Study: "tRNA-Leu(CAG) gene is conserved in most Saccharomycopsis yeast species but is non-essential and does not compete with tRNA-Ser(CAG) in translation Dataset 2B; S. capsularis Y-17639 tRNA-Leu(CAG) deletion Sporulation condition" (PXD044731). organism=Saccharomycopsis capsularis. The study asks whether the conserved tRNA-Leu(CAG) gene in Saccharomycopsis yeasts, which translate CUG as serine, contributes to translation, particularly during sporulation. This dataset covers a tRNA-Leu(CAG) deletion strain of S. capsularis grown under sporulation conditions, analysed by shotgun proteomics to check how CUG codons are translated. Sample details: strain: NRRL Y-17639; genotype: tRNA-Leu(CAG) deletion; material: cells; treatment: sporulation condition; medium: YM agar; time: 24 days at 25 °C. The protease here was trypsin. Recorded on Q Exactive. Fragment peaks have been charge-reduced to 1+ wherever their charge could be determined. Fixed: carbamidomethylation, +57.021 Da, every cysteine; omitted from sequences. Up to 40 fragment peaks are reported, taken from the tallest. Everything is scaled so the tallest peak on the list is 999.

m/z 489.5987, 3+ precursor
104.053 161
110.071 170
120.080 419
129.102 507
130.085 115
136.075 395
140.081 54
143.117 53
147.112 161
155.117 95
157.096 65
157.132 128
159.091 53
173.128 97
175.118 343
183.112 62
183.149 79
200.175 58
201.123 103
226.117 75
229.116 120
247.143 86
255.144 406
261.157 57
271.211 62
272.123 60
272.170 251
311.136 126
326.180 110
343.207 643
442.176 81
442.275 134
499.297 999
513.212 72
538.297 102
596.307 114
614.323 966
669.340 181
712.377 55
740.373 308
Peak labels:
175.118,y1
272.170,y2
343.207,y3
442.275,y4
499.297,y5
614.323,y6
538.297,b4
669.340,b5
740.373,b6
255.144,y2-17
326.180,y3-17
596.307,y6-18
200.175,a2
712.377,a6
129.102,internal-GV-28
157.096,internal-GV
201.123,internal-ID-28
229.116,internal-ID
247.143,internal-VF
272.123,internal-DGV
311.136,internal-FY
442.176,internal-FYM
513.212,internal-FYMA
104.053,Imm-M
120.080,Imm-F
136.075,Imm-Y
Possible identities: {"KVFYMAIDGVAPR": "high"}
Mods: none
Matched intensity: 84%
Source protein: 5'-3' exoribonuclease 1 (DASC09_040600, A0AAV5QQC8)
Position in protein: 82-94
Neutral mass: 1465.774 Da